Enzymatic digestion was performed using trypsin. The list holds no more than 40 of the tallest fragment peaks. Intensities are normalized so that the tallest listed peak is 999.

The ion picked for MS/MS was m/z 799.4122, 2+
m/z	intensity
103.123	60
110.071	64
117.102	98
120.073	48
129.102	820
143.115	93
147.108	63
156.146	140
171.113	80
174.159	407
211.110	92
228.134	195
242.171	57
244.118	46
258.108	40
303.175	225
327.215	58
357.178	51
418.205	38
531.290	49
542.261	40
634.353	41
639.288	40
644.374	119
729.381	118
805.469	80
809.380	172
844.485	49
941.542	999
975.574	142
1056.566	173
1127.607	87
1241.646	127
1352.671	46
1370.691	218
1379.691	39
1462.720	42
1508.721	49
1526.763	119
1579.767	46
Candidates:
#1 VQENADPSILLDQR (secure)
Mods: none
Chemical formula: C67H112N20O25
Precursor error: -0.6 ppm
Backbone bonds with an ion: 10 of 13
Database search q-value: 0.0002
Precursor neutral mass: 1596.810 Da
Assigned peaks:
103.123	60	unassigned
110.071	64	unassigned
117.102	98	unassigned
120.073	48	unassigned
129.102	820	unassigned
143.115	93	unassigned
147.108	63	unassigned
156.146	140	unassigned
171.113	80	unassigned
174.159	407	unassigned
211.110	92	b2-NH3
228.134	195	b2
242.171	57	unassigned
244.118	46	unassigned
258.108	40	internal-QE
303.175	225	y2
327.215	58	unassigned
357.178	51	b3
418.205	38	y3
531.290	49	y4
542.261	40	b5
634.353	41	unassigned
639.288	40	unassigned
644.374	119	y5
729.381	118	unassigned
805.469	80	unassigned
809.380	172	unassigned
844.485	49	y7
941.542	999	y8
975.574	142	unassigned
1056.566	173	y9
1127.607	87	y10
1241.646	127	y11
1352.671	46	y12-H2O
1370.691	218	y12
1379.691	39	unassigned
1462.720	42	unassigned
1508.721	49	unassigned
1526.763	119	unassigned
1579.767	46	unassigned